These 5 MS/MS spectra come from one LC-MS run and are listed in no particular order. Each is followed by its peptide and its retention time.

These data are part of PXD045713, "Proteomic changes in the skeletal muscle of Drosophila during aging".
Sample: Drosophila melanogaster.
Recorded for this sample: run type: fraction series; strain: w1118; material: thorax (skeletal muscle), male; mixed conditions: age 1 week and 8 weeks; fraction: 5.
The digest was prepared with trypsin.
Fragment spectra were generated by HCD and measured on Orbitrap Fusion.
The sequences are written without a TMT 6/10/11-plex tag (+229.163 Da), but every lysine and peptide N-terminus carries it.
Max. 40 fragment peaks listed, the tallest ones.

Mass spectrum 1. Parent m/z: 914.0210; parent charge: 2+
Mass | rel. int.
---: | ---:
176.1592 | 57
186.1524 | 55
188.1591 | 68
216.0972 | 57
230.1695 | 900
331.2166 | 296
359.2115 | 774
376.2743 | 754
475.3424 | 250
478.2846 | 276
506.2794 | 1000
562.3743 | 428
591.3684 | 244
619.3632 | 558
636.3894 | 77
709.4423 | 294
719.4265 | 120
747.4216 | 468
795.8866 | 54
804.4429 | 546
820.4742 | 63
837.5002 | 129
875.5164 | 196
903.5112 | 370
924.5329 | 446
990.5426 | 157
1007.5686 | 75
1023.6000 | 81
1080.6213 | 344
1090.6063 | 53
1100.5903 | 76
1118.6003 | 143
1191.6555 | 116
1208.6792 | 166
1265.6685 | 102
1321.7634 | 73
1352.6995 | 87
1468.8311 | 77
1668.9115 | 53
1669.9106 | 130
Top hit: EFIQGVSQFSVK (99%)
Peak labels:
- 376.2743: y1
- 475.3424: y2
- 562.3743: y3
- 709.4423: y4
- 837.5002: y5
- 924.5329: y6
- 1023.6000: y7
- 1080.6213: y8
- 1208.6792: y9
- 1321.7634: y10
- 1468.8311: y11
- 359.2115: b1
- 506.2794: b2
- 619.3632: b3
- 747.4216: b4
- 804.4429: b5
- 903.5112: b6
- 990.5426: b7
- 1118.6003: b8
- 1265.6685: b9
- 1352.6995: b10
- 820.4742: y5-NH3
- 1191.6555: y9-NH3
- 1100.5903: b8-H2O
- 331.2166: a1
- 478.2846: a2
- 591.3684: a3
- 719.4265: a4
- 875.5164: a6
- 1090.6063: a8
- 216.0972: SQ internal
- 230.1695: intact tag
Elution time: 91.9 minutes

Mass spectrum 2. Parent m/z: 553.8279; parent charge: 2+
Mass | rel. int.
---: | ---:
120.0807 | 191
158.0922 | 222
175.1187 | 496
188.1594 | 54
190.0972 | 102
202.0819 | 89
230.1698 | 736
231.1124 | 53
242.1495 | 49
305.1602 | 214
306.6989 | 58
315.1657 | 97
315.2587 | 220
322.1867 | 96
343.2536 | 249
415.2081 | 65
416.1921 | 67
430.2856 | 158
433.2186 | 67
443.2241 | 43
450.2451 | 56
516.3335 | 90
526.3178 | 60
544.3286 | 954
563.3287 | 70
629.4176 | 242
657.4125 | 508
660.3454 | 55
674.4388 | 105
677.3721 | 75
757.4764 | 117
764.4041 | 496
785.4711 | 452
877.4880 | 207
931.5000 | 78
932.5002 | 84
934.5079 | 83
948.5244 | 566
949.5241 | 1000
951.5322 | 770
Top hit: ISNLQFR (99%)
Peak labels:
- 175.1187: y1
- 322.1867: y2
- 450.2451: y3
- 563.3287: y4
- 677.3721: y5
- 764.4041: y6
- 343.2536: b1
- 430.2856: b2
- 544.3286: b3
- 657.4125: b4
- 785.4711: b5
- 158.0922: y1-NH3
- 305.1602: y2-NH3
- 433.2186: y3-NH3
- 660.3454: y5-NH3
- 526.3178: b3-H2O
- 315.2587: a1
- 516.3335: a3
- 629.4176: a4
- 757.4764: a5
- 202.0819: SN internal
- 242.1495: LQ internal
- 315.1657: SNL internal
- 443.2241: SNLQ internal
- 120.0807: Imm-F
- 230.1698: intact tag
Elution time: 56.9 minutes

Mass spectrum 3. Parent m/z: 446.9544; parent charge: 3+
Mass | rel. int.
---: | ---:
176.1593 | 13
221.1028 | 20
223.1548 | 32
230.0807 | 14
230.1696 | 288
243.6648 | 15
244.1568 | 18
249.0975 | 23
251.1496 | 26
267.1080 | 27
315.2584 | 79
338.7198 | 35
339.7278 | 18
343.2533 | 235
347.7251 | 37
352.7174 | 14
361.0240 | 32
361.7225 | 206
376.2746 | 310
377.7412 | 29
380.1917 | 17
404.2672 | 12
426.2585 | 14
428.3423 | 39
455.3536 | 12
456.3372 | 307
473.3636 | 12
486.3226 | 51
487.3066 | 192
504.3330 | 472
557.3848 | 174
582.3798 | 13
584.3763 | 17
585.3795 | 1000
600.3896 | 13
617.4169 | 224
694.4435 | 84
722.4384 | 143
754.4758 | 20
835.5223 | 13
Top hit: LLEHLQK (99%)
Peak labels:
- 376.2746: y1
- 504.3330: y2
- 617.4169: y3
- 754.4758: y4
- 377.7412: y4^2
- 343.2533: b1
- 456.3372: b2
- 585.3795: b3
- 722.4384: b4
- 361.7225: b4^2
- 835.5223: b5
- 486.3226: y2-H2O
- 487.3066: y2-NH3
- 244.1568: y2-NH3^2
- 600.3896: y3-NH3
- 352.7174: b4-H2O^2
- 315.2584: a1
- 428.3423: a2
- 557.3848: a3
- 694.4435: a4
- 223.1548: HL-CO internal
- 249.0975: EH-H2O internal
- 251.1496: HL internal
- 267.1080: EH internal
- 380.1917: LEH internal
- 230.1696: intact tag
Elution time: 55.8 minutes

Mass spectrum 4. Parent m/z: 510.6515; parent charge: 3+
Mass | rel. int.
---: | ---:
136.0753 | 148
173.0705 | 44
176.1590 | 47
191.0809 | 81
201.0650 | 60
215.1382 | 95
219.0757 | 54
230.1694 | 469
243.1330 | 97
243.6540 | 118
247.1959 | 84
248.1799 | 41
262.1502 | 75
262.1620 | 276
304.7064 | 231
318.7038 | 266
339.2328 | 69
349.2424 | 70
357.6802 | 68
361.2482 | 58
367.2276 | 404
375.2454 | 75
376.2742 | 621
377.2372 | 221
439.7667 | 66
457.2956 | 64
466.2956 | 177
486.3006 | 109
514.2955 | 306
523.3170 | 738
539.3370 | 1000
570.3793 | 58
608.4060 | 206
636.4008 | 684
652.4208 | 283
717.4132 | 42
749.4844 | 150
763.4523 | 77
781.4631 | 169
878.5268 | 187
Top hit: HVGLLEIYK (99%)
Peak labels:
- 376.2742: y1
- 539.3370: y2
- 652.4208: y3
- 781.4631: y4
- 367.2276: b1
- 466.2956: b2
- 523.3170: b3
- 262.1620: b3^2
- 636.4008: b4
- 318.7038: b4^2
- 749.4844: b5
- 375.2454: b5^2
- 878.5268: b6
- 439.7667: b6^2
- 763.4523: y4-H2O
- 339.2328: a1
- 608.4060: a4
- 215.1382: LE-CO internal
- 243.1330: LE internal
- 136.0753: Imm-Y
- 230.1694: intact tag
Elution time: 76.8 minutes

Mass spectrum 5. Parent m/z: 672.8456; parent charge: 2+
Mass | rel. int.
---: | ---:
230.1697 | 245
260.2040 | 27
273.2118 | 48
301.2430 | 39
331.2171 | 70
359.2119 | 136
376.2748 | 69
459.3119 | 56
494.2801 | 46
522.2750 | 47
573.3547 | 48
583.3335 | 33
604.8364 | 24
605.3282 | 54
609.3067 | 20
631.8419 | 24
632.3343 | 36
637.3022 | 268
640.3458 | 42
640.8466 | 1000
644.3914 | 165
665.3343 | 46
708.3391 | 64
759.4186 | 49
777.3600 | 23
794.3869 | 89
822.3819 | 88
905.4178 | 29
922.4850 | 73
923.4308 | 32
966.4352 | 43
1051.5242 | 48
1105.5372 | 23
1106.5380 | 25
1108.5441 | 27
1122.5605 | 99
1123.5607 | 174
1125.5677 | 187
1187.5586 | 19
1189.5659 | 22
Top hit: EYDANM(ox)K (99%)
Peak labels:
- 376.2748: y1
- 359.2119: b1
- 522.2750: b2
- 637.3022: b3
- 708.3391: b4
- 822.3819: b5
- 459.3119: y2-CH4SO
- 573.3547: y3-CH4SO
- 644.3914: y4-CH4SO
- 759.4186: y5-CH4SO
- 922.4850: y6-CH4SO
- 905.4178: b6-CH4SO
- 331.2171: a1
- 494.2801: a2
- 609.3067: a3
- 794.3869: a5
- 640.8466: precursor-CH4SO^2
- 230.1697: intact tag
Elution time: 29.5 minutes